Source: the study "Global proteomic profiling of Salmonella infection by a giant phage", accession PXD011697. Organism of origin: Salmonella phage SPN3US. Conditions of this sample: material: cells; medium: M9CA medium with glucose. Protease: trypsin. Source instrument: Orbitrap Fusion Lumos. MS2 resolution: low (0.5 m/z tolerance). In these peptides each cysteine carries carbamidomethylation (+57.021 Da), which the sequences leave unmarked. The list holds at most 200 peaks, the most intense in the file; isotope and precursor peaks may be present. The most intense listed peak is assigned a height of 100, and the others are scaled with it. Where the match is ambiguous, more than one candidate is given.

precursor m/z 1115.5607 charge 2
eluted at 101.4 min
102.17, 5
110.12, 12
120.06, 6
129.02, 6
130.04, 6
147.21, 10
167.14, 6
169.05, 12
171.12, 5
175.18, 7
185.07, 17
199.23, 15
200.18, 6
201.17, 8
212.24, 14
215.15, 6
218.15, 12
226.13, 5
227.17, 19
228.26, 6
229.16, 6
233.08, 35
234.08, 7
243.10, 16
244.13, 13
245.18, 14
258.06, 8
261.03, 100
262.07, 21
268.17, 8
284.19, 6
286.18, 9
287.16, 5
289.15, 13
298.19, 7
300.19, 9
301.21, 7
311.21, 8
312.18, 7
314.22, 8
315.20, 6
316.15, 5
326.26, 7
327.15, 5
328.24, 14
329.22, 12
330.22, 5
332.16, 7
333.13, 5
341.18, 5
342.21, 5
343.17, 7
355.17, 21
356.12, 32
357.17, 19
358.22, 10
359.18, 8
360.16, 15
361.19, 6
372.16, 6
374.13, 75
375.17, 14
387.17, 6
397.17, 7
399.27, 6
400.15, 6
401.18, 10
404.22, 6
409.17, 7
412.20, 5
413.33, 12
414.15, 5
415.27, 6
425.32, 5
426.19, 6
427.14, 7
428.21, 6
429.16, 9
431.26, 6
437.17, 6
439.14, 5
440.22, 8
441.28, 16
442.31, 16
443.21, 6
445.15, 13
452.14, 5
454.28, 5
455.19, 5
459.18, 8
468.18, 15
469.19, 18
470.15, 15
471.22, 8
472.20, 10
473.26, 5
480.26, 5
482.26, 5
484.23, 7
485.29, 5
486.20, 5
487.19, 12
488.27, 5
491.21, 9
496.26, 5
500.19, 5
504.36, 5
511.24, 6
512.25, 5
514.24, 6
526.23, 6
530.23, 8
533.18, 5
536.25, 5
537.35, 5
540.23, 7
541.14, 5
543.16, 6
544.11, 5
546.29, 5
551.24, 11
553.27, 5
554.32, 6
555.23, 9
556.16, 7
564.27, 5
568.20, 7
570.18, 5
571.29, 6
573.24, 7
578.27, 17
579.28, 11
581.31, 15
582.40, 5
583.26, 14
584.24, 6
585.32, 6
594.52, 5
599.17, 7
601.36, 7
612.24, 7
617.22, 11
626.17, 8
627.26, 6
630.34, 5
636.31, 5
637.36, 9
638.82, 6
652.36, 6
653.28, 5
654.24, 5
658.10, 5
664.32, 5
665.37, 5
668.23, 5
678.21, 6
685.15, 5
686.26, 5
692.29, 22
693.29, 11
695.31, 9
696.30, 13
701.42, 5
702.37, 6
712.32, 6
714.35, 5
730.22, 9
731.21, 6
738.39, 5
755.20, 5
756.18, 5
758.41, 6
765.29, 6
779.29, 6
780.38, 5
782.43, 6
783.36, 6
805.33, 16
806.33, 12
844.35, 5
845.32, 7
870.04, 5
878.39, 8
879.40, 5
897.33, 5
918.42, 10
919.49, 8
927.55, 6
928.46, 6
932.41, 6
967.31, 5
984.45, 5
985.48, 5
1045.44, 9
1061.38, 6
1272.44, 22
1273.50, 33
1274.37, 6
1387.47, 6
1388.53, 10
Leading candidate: EMLIADGIDPNE[+14.0157]LLNSMAAAK, probability 85%
Monoisotopic mass: 2229.1021 Da | Mass error: +2.1 ppm | Bond coverage: 12 of 20 | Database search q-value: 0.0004
Annotation:
m/z 218.15: y2
m/z 289.15: y3
m/z 360.16: y4
m/z 491.21: y5
m/z 578.27: y6
m/z 692.29: y7
m/z 805.33: y8
m/z 918.42: y9
m/z 261.03: b2
m/z 374.13: b3
m/z 487.19: b4
m/z 730.22: b7
m/z 129.02: y1-H2O
m/z 343.17: y4-NH3
m/z 243.10: b2-H2O
m/z 356.12: b3-H2O
m/z 469.19: b4-H2O
m/z 540.23: b5-H2O
m/z 712.32: b7-H2O
m/z 233.08: a2
m/z 459.18: a4
m/z 530.23: a5
m/z 375.17: b3 isotope
m/z 488.27: b4 isotope
m/z 693.29: y7 isotope
m/z 919.49: y9 isotope